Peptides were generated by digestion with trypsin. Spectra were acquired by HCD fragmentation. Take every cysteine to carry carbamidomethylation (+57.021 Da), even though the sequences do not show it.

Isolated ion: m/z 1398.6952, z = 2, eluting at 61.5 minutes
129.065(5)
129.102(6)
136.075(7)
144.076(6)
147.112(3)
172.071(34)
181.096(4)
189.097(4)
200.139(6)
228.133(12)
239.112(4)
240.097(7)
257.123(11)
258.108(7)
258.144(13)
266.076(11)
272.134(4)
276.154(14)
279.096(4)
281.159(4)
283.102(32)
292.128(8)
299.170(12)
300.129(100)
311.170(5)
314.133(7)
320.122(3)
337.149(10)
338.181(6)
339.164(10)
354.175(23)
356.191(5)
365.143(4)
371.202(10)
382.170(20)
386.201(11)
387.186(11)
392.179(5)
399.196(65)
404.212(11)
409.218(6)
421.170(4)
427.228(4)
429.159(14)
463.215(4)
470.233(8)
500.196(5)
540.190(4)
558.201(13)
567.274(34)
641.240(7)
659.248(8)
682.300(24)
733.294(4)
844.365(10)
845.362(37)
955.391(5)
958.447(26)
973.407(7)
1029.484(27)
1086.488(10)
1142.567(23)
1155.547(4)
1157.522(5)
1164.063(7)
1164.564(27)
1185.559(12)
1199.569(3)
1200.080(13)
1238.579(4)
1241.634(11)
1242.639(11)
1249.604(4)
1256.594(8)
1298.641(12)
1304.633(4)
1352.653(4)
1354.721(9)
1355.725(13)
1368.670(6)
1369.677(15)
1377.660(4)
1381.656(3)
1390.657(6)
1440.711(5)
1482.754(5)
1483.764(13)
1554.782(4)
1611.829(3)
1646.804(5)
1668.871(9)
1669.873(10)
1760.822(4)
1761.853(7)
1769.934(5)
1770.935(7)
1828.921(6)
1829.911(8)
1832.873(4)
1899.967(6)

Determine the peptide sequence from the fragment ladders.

The precursor has m/z 1398.6952 and charge 2+, which gives a neutral mass of 2795.376 Da.

With water plus a proton (19.018) as the starting point, the y ladder from the C-terminus reads:
y1 147.112: +128.094 = K
y2 276.154: +129.042 = E
y3 404.212: +128.058 = Q
y4 567.274: +163.062 = Y
y5 682.300: +115.026 = D
y6 845.362: +163.062 = Y
y7 958.447: +113.085 = L/I
y8 1029.484: +71.037 = A
y9 1142.567: +113.083 = L/I
y10 1241.634: +99.067 = V
y11 1354.721: +113.087 = L/I
y12 1483.764: +129.043 = E
y14 1668.871: +185.107 = a gap consistent with G + K
y15 1769.934: +101.063 = T
From the final y ion to the whole peptide (MH+): 1026.45 = residues left unassigned

b series from the N-terminal end, starting value H+ (1.007):
b(n) 172.071: +171.064 = a gap consistent with G + N
b(n) 300.129: +128.058 = Q
b(n) 399.196: +99.067 = V
b(n) 470.233: +71.037 = A

Across the two ladders, b 470.233 to the complement of y 1769.934: 557.22 = residues left unassigned

What the steps support is <171.064>QVA<557.22>T<185.107>ELVLALYDYQEK; they leave the rest open. L stands for leucine or isoleucine, which have the same mass.

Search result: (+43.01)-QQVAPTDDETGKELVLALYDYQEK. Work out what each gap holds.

The gap of 171.064 is (+43.01)-Q, calculated 171.064.
The gap of 557.22 is PTDDE, calculated 557.197.
The gap of 185.107 is GK, calculated 185.116.
The peptide's calculated mass is 2795.350 Da.

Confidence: 0.90
Explained peaks:
300.129: b2
399.196: b3
845.362: y6
567.274: y4
172.071: b1
283.102: b2-NH3
1029.484: y8
958.447: y7
682.300: y5
1142.567: y9
382.170: b3-NH3
276.154: y2
429.159: internal PTDD
258.144: y2-H2O
1355.725: y11 iso1
558.201: internal PTDDE
1483.764: y12
299.170: internal QVA
228.133: internal QV
387.186: y3-NH3
404.212: y3
1242.639: y10 iso1
1241.634: y10
386.201: y3-H2O
371.202: a3
1669.873: y14 iso1
1354.721: y11
1668.871: y14
659.248: internal PTDDET
292.128: internal YQ
470.233: b4
314.133: internal PTD
240.097: internal QE-H2O
1770.935: y15 iso1
136.075: imm. Y
258.108: internal QE
1164.063: y20^2+
129.102: y1-H2O
200.139: internal QV-CO
144.076: a1
1769.934: y15
392.179: internal LYD
279.096: internal YD
463.215: internal ALYD
272.134: a2
1304.633: y23-NH3^2+
1155.547: y20-NH3^2+
421.170: internal YQE
147.112: y1